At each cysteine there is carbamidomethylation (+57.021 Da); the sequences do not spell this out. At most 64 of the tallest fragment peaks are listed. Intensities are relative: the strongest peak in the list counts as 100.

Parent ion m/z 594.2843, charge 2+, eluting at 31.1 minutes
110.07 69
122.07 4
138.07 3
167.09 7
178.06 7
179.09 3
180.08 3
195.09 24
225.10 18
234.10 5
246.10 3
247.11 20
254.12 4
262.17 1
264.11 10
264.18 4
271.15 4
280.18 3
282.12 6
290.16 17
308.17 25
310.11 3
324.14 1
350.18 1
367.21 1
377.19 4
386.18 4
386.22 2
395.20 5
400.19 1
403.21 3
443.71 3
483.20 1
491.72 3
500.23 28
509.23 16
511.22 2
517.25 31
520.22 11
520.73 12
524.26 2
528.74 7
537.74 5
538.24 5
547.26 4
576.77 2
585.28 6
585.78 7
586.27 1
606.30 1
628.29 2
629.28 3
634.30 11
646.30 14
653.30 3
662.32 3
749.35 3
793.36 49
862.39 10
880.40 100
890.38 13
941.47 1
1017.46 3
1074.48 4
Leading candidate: IGHSFENRPM
Confidence: 99%
Modified residues: none
Calculated monoisotopic mass: 1186.5553 Da
Precursor error: -1.1 ppm
Peak annotations: 110.07 Imm-H | 167.09 internal GH-CO | 195.09 internal GH | 225.10 internal HS | 247.11 y(2) | 264.11 internal GHS-H2O | 271.15 internal NR | 280.18 a(3) | 282.12 internal GHS | 290.16 b(3)-H2O | 308.17 b(3) | 367.21 a(4) | 377.19 b(4)-H2O | 386.18 y(3)-NH3 | 395.20 b(4) | 400.19 internal ENR | 403.21 y(3) | 500.23 y(4)-NH3 | 509.23 y(8)++ | 517.25 y(4) | 524.26 b(5)-H2O | 528.74 y(9)-H2O++ | 537.74 y(9)++ | 538.24 y(9)++ iso1 | 547.26 internal FENR | 585.28 precursor-H2O++ | 585.78 precursor-H2O++ iso1 | 628.29 y(5)-H2O | 646.30 y(5) | 653.30 b(6)-H2O | 793.36 y(6) | 862.39 y(7)-H2O | 880.40 y(7) | 941.47 b(8) | 1017.46 y(8) | 1074.48 y(9)

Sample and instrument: Origin (species): Homo sapiens. The technique used to fragment the peptides was HCD.